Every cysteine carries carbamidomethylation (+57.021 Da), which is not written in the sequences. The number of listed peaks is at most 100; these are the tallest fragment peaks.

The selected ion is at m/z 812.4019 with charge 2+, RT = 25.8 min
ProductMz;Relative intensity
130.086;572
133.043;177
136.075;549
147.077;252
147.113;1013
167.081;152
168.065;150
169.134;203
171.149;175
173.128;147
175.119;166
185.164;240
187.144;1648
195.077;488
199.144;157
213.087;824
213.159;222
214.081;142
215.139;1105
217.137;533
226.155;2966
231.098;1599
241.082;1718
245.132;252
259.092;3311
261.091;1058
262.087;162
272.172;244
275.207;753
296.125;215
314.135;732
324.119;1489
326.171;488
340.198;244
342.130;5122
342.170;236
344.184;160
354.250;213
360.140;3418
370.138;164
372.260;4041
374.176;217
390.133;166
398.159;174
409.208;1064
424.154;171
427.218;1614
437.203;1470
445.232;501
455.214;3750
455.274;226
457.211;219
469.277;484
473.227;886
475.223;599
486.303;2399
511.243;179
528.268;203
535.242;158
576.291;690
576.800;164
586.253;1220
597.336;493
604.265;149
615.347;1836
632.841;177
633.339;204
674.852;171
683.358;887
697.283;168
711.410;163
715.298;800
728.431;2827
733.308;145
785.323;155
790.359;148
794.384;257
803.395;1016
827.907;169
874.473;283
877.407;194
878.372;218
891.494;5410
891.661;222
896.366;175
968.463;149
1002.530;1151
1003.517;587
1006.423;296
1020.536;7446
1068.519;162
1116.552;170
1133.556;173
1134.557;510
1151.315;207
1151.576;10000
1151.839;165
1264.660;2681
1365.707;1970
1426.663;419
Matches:
  EETLMEYLENPKK | 99%
Molecular formula: C71H114N16O25S | Calculated mass: 1622.7862 Da | Precursor mass error: +1.9 ppm | Matched intensity: 84% | Bond coverage: 11 of 12 | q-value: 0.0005 | Neutral mass: 1622.789 Da | Order not fixed by the main ion series: none
Annotation: 130.086 is y1-NH3, 136.075 is imm. Y, 147.113 is y1, 187.144 is TL-CO internal, 215.139 is TL internal, 217.137 is LM-CO internal, 226.155 is PK internal, 231.098 is a2, 241.082 is b2-H2O, 245.132 is LM internal, 259.092 is b2, 261.091 is ME internal, 275.207 is y2, 326.171 is ETL-H2O internal, 340.198 is NPK internal, 342.130 is b3-H2O, 344.184 is ETL internal, 354.250 is y3-H2O, 360.140 is b3, 372.260 is y3, 374.176 is LME internal, 424.154 is MEY internal, 445.232 is a4, 455.214 is b4-H2O, 469.277 is y4-NH3, 473.227 is b4, 475.223 is ETLM internal, 486.303 is y4, 535.242 is EYLE internal, 576.291 is y9++, 586.253 is b5-H2O, 597.336 is y5-H2O, 604.265 is b5, 615.347 is y5, 683.358 is y11++, 711.410 is y6-NH3, 715.298 is b6-H2O, 728.431 is y6, 733.308 is b6, 803.395 is precursor-H2O++, 874.473 is y7-NH3, 891.494 is y7, 896.366 is b7, 1002.530 is y8-H2O, 1003.517 is y8-NH3, 1020.536 is y8, 1133.556 is y9-H2O, 1134.557 is y9-NH3, 1151.576 is y9, 1264.660 is y10, 1365.707 is y11

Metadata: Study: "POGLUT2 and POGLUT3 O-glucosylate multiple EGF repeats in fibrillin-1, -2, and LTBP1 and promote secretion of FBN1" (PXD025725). The sample comes from Homo sapiens. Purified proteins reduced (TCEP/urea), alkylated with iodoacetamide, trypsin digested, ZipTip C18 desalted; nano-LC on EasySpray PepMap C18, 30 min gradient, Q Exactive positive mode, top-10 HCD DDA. The sample: strain: HEK293T; material: recombinant protein purified from conditioned medium; genotype: wild type; protein: FBN1 C-terminal fragment. Digestion protease: trypsin. Instrument: Q Exactive, HCD.